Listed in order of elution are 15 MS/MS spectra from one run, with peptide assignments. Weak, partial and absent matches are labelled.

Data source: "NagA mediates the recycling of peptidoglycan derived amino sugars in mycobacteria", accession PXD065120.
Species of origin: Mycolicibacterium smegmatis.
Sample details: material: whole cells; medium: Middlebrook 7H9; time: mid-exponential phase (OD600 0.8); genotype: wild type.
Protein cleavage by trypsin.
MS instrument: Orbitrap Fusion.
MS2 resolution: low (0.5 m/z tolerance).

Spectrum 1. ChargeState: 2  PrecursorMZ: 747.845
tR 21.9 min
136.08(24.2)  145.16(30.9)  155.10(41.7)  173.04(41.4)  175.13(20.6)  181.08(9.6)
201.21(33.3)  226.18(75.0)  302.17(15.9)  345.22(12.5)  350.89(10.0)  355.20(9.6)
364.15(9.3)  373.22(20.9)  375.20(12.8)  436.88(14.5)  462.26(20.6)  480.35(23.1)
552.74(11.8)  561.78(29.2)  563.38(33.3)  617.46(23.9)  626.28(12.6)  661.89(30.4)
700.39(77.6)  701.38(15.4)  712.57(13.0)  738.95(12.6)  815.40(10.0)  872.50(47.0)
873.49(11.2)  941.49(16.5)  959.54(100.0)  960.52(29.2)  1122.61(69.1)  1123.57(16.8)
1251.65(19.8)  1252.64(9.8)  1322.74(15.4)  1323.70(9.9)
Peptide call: ATAEYSGDHTSSIR (0.99)
Calculated monoisotopic mass: 1493.6746 Da
Explained intensity: 91%
Interpreted peaks:
- 175.13: y1 +R
- 375.20: y3 +SI
- 462.26: y4 +S
- 563.38: y5 +T
- 700.39: y6 +H
- 815.40: y7 +D
- 872.50: y8 +G
- 436.88: y8++
- 959.54: y9 +S
- 480.35: y9++
- 1122.61: y10 +Y
- 561.78: y10++
- 1251.65: y11 +E
- 626.28: y11++
- 1322.74: y12 +A
- 661.89: y12++
- 712.57: y13++ +T
- 173.04: b2 +AT
- 373.22: b4 +AE
- 941.49: y9-H2O
- 617.46: y11-H2O++
- 155.10: b2-H2O
- 226.18: b3-H2O
- 355.20: b4-H2O
- 145.16: a2
- 345.22: a4
- 738.95: precursor-H2O++
- 136.08: imm. Y
- 701.38: y6 13C
- 873.49: y8 13C
- 960.52: y9 13C
- 1123.57: y10 13C
- 1252.64: y11 13C
- 1323.70: y12 13C

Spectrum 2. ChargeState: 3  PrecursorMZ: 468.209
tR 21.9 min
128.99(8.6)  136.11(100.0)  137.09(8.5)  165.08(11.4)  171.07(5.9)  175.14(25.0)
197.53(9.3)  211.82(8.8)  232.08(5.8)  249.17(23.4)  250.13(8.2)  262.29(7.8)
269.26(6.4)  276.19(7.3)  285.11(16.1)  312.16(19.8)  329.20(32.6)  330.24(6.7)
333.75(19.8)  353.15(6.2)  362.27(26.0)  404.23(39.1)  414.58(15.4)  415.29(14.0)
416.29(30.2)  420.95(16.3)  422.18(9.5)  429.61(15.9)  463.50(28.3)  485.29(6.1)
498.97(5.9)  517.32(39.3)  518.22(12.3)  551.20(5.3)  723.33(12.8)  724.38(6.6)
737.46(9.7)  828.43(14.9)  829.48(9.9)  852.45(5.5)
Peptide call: HFHEDGYTSPGR (0.99)
Calculated monoisotopic mass: 1401.6062 Da
Explained intensity: 67%
Interpreted peaks:
- 175.14: y1 +R
- 232.08: y2 +G
- 329.20: y3 +P
- 165.08: y3++
- 416.29: y4 +S
- 517.32: y5 +T
- 737.46: y7 +GY
- 852.45: y8 +D
- 285.11: b2 +HF
- 211.82: b3++ +H
- 551.20: b4 +E
- 276.19: b4++
- 333.75: b5++ +D
- 723.33: b6 +G
- 362.27: b6++
- 312.16: y3-NH3
- 404.23: b3-H2O
- 485.29: b8-H2O++
- 136.11: imm. Y
- 518.22: y5 13C
- 724.38: b6 13C

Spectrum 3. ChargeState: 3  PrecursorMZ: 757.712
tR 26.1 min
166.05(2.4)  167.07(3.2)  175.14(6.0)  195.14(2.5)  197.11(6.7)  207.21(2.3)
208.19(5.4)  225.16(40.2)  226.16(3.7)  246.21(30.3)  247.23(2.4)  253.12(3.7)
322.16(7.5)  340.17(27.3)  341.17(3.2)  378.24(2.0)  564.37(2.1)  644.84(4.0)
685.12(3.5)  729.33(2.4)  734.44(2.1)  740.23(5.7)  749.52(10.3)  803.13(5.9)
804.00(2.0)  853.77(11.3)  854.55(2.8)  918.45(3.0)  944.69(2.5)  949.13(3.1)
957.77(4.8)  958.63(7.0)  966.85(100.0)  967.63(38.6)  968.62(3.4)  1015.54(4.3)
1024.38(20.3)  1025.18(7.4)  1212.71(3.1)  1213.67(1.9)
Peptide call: SHDPETHVRPQINVATQDAR (0.99)
Calculated monoisotopic mass: 2270.1152 Da
Explained intensity: 68%
Interpreted peaks:
- 175.14: y1 +R
- 246.21: y2 +A
- 1212.71: y11
- 685.12: y12++ +R
- 734.44: y13++ +V
- 803.13: y14++ +H
- 853.77: y15++ +T
- 966.85: y17++ +PE
- 644.84: y17+++
- 1024.38: y18++ +D
- 225.16: b2 +SH
- 340.17: b3 +D
- 207.21: b2-H2O
- 322.16: b3-H2O
- 197.11: a2
- 1213.67: y11 13C

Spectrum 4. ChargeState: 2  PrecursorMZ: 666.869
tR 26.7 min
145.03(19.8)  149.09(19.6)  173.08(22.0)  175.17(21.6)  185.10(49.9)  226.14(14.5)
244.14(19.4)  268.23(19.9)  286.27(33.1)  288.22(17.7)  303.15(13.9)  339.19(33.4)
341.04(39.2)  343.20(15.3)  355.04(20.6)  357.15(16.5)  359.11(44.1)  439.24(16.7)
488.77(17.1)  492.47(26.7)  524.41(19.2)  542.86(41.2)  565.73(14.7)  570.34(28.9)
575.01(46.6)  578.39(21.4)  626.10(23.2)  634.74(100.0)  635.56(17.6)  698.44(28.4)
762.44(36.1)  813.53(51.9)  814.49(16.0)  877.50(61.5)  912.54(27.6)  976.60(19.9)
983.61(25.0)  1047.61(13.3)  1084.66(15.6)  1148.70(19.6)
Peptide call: LATAVDKAM[+15.9949]LQR (0.99)
Calculated monoisotopic mass: 1331.7231 Da
Explained intensity: 40%
Interpreted peaks:
- 175.17: y1 +R
- 303.15: y2 +Q
- 762.44: y6
- 877.50: y7 +D
- 439.24: y7++
- 976.60: y8 +V
- 488.77: y8++
- 1047.61: y9 +A
- 524.41: y9++
- 1148.70: y10 +T
- 575.01: y10++
- 185.10: b2 +LA
- 286.27: b3 +T
- 357.15: b4 +A
- 268.23: b3-H2O
- 339.19: b4-H2O

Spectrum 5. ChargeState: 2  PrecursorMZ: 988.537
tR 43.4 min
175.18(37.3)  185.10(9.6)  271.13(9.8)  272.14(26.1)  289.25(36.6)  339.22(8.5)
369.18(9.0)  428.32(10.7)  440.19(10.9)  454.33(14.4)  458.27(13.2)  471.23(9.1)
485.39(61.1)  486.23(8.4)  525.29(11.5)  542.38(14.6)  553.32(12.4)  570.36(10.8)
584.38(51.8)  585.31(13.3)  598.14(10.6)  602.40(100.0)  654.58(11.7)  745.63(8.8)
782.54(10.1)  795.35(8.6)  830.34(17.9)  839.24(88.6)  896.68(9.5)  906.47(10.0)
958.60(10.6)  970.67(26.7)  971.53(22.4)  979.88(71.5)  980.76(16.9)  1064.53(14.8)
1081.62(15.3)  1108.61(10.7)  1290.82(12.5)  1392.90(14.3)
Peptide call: LADNGVVLIASSHDVGRPR (0.99)
Calculated monoisotopic mass: 1975.0599 Da
Explained intensity: 63%
Interpreted peaks:
- 175.18: y1 +R
- 428.32: y3 +RP
- 485.39: y4 +G
- 584.38: y5 +V
- 1081.62: y10
- 598.14: y11++ +I
- 654.58: y12++ +L
- 839.24: y16++
- 896.68: y17++ +D
- 185.10: b2 +LA
- 471.23: b5 +DNG
- 570.36: b6 +V
- 782.54: b8 +VL
- 1392.90: b14
- 906.47: y8-NH3
- 1064.53: y10-NH3
- 1290.82: y12-NH3
- 454.33: b5-NH3
- 553.32: b6-NH3
- 542.38: a6
- 272.14: y2 or a3
- 979.88: precursor-H2O++
- 486.23: y4 13C
- 585.31: y5 13C

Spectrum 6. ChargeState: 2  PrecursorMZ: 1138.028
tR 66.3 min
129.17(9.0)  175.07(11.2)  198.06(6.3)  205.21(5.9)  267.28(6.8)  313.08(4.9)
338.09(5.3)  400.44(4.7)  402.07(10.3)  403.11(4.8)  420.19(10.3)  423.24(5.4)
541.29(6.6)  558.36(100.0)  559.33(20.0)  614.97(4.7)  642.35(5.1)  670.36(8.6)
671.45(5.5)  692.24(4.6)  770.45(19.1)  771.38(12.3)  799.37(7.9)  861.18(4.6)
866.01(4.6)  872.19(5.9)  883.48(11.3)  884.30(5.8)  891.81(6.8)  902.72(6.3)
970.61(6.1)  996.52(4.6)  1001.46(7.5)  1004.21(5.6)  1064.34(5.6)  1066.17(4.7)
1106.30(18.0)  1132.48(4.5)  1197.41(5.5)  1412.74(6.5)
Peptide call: GFQSIHESDMM[+15.9949]LLPDPNTAR (0.80); alternatively GFQSIHESDM[+15.9949]MLLPDPNTAR (0.15)
Interpreted peaks under the best match:
- 175.07: y1 +R
- 558.36: y5
- 770.45: y7 +PD
- 883.48: y8 +L
- 996.52: y9 +L
- 872.19: y15++
- 205.21: b2 +GF
- 420.19: b4 +QS
- 670.36: b6 +IH
- 799.37: b7 +E
- 1001.46: b9 +SD
- 1132.48: b10 +M
- 541.29: y5-NH3
- 402.07: b4-H2O
- 642.35: a6
- 559.33: y5 13C
- 884.30: y8 13C

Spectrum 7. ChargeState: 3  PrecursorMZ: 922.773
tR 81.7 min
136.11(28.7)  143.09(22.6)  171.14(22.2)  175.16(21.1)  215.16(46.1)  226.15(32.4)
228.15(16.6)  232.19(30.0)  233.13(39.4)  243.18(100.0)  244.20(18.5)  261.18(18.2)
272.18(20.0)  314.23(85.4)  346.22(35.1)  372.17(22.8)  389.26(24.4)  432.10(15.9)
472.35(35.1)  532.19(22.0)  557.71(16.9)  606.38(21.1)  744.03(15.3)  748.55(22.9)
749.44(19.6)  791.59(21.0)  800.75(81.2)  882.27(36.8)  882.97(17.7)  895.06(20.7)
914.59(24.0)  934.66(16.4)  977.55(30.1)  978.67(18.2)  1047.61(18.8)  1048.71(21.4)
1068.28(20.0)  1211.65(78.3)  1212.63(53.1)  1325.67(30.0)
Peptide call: LEAVGYLEEYPQYPHGEFGDTVPR (0.90)
Calculated monoisotopic mass: 2765.2973 Da
Explained intensity: 55%
Interpreted peaks:
- 175.16: y1 +R
- 272.18: y2 +P
- 472.35: y4 +TV
- 977.55: y9
- 1211.65: y11 +PH
- 606.38: y11++
- 800.75: y14++ +PQY
- 882.27: y15++ +Y
- 243.18: b2 +LE
- 314.23: b3 +A
- 215.16: a2
- 791.59: y7 or y14-H2O++
- 136.11: imm. Y
- 978.67: y9 13C
- 1212.63: y11 13C

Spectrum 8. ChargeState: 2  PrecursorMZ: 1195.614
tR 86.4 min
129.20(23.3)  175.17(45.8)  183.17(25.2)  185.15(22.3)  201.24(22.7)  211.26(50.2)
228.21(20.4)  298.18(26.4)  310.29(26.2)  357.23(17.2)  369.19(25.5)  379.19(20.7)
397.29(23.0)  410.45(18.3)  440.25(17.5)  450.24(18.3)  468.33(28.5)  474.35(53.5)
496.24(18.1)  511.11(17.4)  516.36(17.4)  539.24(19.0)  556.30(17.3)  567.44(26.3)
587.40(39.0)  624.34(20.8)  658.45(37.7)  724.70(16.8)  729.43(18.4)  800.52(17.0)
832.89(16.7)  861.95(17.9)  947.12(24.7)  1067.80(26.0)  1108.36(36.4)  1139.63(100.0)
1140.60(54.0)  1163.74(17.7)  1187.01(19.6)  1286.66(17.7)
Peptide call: AVSPLVVQM[+15.9949]YM[+15.9949]PNGAAAAIGLER (0.90)
Calculated monoisotopic mass: 2389.2134 Da
Explained intensity: 44%
Interpreted peaks:
- 175.17: y1 +R
- 474.35: y4 +GLE
- 587.40: y5 +I
- 658.45: y6 +A
- 729.43: y7 +A
- 800.52: y8 +A
- 1139.63: y12
- 1286.66: y13 +M[+15.9949]
- 468.33: b5
- 567.44: b6 +V
- 450.24: b5-H2O
- 440.25: a5
- 1140.60: y12 13C

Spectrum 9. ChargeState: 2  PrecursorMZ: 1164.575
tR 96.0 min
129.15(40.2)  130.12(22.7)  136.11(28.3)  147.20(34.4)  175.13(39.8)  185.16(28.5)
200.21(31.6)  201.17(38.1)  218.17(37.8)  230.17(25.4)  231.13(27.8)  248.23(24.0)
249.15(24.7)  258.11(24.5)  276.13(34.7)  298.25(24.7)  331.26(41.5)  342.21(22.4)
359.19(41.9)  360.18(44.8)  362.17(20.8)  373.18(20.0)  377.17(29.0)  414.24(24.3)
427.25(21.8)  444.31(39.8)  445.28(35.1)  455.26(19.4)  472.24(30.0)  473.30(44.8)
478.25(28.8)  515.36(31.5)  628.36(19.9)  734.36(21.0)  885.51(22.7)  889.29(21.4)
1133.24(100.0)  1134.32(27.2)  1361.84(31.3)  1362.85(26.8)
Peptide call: QFTLM[+15.9949]TNDPTYDEQLALLAK (0.99)
Calculated monoisotopic mass: 2327.1355 Da
Explained intensity: 57%
Interpreted peaks:
- 147.20: y1 +K
- 218.17: y2 +A
- 331.26: y3 +L
- 444.31: y4 +L
- 515.36: y5 +A
- 628.36: y6 +L
- 885.51: y8 +EQ
- 1361.84: y12
- 276.13: b2 +QF
- 377.17: b3 +T
- 129.15: y1-H2O
- 200.21: y2-H2O
- 201.17: y2-NH3
- 427.25: y4-NH3
- 258.11: b2-H2O
- 359.19: b3-H2O
- 360.18: b3-NH3
- 472.24: b4-H2O
- 473.30: b4-NH3
- 248.23: a2
- 136.11: imm. Y
- 1362.85: y12 13C

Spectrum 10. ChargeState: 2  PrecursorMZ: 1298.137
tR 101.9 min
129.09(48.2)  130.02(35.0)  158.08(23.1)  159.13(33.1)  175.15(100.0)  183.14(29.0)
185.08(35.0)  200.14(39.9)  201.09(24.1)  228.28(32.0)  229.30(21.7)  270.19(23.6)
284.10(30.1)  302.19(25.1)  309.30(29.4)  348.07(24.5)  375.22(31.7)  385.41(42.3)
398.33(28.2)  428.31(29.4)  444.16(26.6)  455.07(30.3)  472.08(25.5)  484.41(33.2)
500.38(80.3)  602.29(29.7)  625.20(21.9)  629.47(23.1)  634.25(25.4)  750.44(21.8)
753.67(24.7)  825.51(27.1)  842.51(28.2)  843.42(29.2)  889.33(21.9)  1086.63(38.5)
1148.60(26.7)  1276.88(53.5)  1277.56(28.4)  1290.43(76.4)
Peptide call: IRDDFIEGYNLNMATPWIAAER (0.90)
Calculated monoisotopic mass: 2594.2588 Da
Explained intensity: 33%
Interpreted peaks:
- 175.15: y1 +R
- 375.22: y3 +AE
- 842.51: y7
- 270.19: b2 +IR
- 385.41: b3 +D
- 500.38: b4 +D
- 158.08: y1-NH3
- 428.31: y4-H2O
- 629.47: b5-H2O
- 825.51: y7-NH3 or y14++
- 159.13: imm. W

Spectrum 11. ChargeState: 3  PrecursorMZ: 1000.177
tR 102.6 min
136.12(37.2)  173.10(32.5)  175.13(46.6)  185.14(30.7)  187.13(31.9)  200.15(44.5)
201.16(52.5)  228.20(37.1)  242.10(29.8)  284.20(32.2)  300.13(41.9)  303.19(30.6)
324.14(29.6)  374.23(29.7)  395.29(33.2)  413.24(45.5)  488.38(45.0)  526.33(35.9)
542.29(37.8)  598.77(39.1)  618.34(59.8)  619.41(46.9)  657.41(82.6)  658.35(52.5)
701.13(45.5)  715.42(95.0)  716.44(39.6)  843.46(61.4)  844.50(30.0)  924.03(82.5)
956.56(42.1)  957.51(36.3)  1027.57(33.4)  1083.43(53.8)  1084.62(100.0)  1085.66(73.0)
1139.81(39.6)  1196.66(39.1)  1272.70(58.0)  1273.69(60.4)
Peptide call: SGDIRPGDDVAIFGIGGVGMGALQGAVNAGAR (0.90)
Calculated monoisotopic mass: 2997.5091 Da
Explained intensity: 54%
Interpreted peaks:
- 175.13: y1 +R
- 303.19: y3 +GA
- 374.23: y4 +A
- 488.38: y5 +N
- 658.35: y7 +AV
- 715.42: y8 +G
- 843.46: y9 +Q
- 956.56: y10 +L
- 1027.57: y11 +A
- 1084.62: y12 +G
- 1272.70: y14 +GM
- 1083.43: b11
- 542.29: b11++
- 1196.66: b12 +I
- 598.77: b12++
- 701.13: b14++ +FG
- 228.20: y2-H2O
- 242.10: b3-H2O
- 716.44: y8 13C
- 844.50: y9 13C
- 1085.66: y12 13C

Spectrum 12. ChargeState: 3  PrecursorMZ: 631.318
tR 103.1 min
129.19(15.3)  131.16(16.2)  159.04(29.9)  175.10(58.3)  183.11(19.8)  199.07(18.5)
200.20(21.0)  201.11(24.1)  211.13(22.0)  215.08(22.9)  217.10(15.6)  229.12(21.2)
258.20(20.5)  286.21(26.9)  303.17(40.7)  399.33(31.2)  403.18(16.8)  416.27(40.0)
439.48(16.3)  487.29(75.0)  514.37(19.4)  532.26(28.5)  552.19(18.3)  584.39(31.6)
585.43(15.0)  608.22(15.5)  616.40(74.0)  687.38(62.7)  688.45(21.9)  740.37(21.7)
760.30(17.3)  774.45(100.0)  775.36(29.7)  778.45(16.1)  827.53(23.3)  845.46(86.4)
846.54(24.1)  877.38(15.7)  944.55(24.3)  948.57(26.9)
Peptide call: EGFSEIDVAVASAEAIGAR (0.99)
Calculated monoisotopic mass: 1890.9323 Da
Explained intensity: 70%
Interpreted peaks:
- 175.10: y1 +R
- 303.17: y3 +GA
- 416.27: y4 +I
- 487.29: y5 +A
- 616.40: y6 +E
- 687.38: y7 +A
- 774.45: y8 +S
- 845.46: y9 +A
- 944.55: y10 +V
- 211.13: b4++
- 778.45: b7 +EID
- 877.38: b8 +V
- 948.57: b9 +A
- 229.12: y2-NH3
- 286.21: y3-NH3
- 403.18: b4-H2O
- 532.26: b5-H2O
- 760.30: b7-H2O
- 159.04: a2
- 688.45: y7 13C
- 775.36: y8 13C
- 846.54: y9 13C

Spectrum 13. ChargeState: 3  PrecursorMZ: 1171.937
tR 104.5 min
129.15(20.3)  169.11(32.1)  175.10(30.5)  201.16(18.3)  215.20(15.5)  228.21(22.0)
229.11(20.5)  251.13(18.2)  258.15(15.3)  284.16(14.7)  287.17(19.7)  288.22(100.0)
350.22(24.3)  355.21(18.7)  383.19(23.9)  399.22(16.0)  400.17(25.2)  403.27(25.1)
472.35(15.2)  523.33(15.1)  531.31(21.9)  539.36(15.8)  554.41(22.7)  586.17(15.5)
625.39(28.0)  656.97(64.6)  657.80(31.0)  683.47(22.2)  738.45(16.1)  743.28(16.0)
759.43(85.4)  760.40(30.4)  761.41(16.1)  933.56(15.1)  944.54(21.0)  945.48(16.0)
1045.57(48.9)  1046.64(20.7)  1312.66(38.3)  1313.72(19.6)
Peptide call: IGNDLGVAFQLRDDVLGVFGDPAVTGKPSGDDLR (0.90)
Calculated monoisotopic mass: 3512.7900 Da
Explained intensity: 53%
Interpreted peaks:
- 175.10: y1 +R
- 288.22: y2 +L
- 403.27: y3 +D
- 759.43: y7
- 944.54: y9 +GK
- 1045.57: y10 +T
- 523.33: y10++
- 1312.66: y13 +PAV
- 656.97: y13++
- 400.17: b4
- 383.19: b4-NH3
- 760.40: y7 13C
- 945.48: y9 13C
- 1046.64: y10 13C
- 1313.72: y13 13C

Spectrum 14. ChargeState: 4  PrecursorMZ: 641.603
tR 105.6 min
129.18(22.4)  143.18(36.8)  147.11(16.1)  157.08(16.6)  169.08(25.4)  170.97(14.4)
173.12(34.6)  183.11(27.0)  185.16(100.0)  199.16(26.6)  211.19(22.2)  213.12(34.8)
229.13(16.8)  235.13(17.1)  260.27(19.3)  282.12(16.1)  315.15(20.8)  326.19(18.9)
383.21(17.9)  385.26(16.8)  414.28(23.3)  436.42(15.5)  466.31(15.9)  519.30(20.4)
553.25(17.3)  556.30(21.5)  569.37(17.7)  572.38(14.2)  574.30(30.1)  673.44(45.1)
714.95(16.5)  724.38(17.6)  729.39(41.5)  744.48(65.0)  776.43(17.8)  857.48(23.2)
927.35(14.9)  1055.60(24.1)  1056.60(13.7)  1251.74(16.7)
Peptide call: VLGDPALPHLFFVDGGALAVENALK (0.90)
Calculated monoisotopic mass: 2562.3846 Da
Explained intensity: 41%
Interpreted peaks:
- 147.11: y1 +K
- 260.27: y2 +L
- 574.30: y5 +ENA
- 673.44: y6 +V
- 744.48: y7 +A
- 857.48: y8 +L
- 213.12: b2 +VL
- 385.26: b4 +GD
- 553.25: b6 +PA
- 129.18: y1-H2O
- 556.30: y5-H2O
- 185.16: a2

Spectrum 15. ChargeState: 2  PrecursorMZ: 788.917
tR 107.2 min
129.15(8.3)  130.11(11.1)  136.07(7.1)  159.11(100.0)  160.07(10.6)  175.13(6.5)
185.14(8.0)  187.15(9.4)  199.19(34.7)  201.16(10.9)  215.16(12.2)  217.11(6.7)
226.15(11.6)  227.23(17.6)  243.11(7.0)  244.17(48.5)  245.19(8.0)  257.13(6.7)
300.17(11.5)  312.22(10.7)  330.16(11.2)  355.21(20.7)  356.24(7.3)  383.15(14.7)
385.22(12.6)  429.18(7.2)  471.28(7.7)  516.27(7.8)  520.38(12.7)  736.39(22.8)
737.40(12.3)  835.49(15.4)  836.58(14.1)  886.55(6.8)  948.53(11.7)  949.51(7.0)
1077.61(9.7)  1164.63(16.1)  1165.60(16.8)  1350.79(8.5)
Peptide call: LLWSELVSEFEPK (0.99)
Calculated monoisotopic mass: 1575.8185 Da
Explained intensity: 65%
Interpreted peaks:
- 244.17: y2 +PK
- 520.38: y4 +FE
- 736.39: y6 +SE
- 835.49: y7 +V
- 948.53: y8 +L
- 1077.61: y9 +E
- 1164.63: y10 +S
- 1350.79: y11 +W
- 227.23: b2 +LL
- 129.15: y1-H2O
- 130.11: y1-NH3
- 226.15: y2-H2O
- 355.21: y3-H2O
- 199.19: a2
- 385.22: a3
- 159.11: imm. W
- 737.40: y6 13C
- 949.51: y8 13C